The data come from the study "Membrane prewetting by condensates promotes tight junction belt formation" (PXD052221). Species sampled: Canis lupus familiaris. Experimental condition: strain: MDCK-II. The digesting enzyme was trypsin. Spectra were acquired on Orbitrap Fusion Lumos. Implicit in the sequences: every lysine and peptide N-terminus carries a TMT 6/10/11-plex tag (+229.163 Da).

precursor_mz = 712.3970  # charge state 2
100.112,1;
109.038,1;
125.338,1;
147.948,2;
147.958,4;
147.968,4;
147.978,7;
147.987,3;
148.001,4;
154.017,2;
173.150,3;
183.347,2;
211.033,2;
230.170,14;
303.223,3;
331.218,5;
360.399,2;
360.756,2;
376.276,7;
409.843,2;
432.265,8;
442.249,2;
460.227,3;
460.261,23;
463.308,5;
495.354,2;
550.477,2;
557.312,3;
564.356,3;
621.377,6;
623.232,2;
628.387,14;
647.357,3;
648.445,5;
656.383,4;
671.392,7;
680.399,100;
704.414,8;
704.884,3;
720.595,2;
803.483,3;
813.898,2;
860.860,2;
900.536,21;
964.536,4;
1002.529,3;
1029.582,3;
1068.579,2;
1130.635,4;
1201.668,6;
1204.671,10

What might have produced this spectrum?
TEPVM[+15.9949]GTSK (99%)

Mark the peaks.
230.170 (tag ion), 303.223 (a1), 331.218 (b1), 376.276 (y1), 432.265 (a2), 442.249 (b2-18), 460.261 (b2), 463.308 (y2), 557.312 (b3), 564.356 (y3), 621.377 (y4), 628.387 (a4), 656.383 (b4), 680.399 (precursor-64^2+), 704.414 (y5-64), 803.483 (y6-64), 900.536 (y7-64), 964.536 (y7), 1029.582 (y8-64)